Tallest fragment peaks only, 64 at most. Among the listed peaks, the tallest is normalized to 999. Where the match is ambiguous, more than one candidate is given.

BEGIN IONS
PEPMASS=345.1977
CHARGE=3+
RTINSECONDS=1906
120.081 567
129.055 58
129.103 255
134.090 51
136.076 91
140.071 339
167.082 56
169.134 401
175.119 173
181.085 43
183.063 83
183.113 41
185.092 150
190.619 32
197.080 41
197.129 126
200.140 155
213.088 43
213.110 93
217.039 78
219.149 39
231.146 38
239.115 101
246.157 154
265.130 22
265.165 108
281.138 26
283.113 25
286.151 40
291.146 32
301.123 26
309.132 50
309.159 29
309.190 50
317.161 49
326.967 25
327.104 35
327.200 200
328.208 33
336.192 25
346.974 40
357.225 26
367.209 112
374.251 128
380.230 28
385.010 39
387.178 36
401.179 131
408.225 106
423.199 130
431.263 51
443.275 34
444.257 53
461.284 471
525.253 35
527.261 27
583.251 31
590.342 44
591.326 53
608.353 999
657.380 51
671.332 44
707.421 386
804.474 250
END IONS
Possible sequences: {"QTPVFSKAR": "99%"}
Modifications: none; Chemical formula: C46H76N14O13; Calculated monoisotopic mass: 1032.5716 Da; Precursor mass error: -0.3 ppm; Cleavages seen: 7 of 8; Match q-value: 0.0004; Protein match: Large ribosomal subunit protein uL5 (RPL11, P62913); Position in protein: 46-54; Organism: Homo sapiens
Annotated peaks: imm. F (120.08); PV-CO internal (169.13); y1 (175.12); PV internal (197.13); KA internal (200.14); b2-NH3 (213.09); y4^2 (231.15); y2 (246.16); b3-H2O (309.16); y3-NH3 (357.23); y3 (374.25); b4-H2O (408.23); y4-H2O (443.28); y4-NH3 (444.26); y4 (461.28); y5-H2O (590.34); y5-NH3 (591.33); y5 (608.35); y6 (707.42); y7 (804.47)

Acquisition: Sample: Homo sapiens. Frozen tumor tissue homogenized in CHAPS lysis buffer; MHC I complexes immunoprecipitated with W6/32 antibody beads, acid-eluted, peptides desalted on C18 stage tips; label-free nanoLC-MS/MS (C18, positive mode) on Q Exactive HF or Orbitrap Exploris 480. The sample: material: lung tumor tissue; clinical group: non-small cell lung carcinoma; extract: MHC class I immunoprecipitation (W6/32), eluted peptides. These are peptides measured without any protease digest.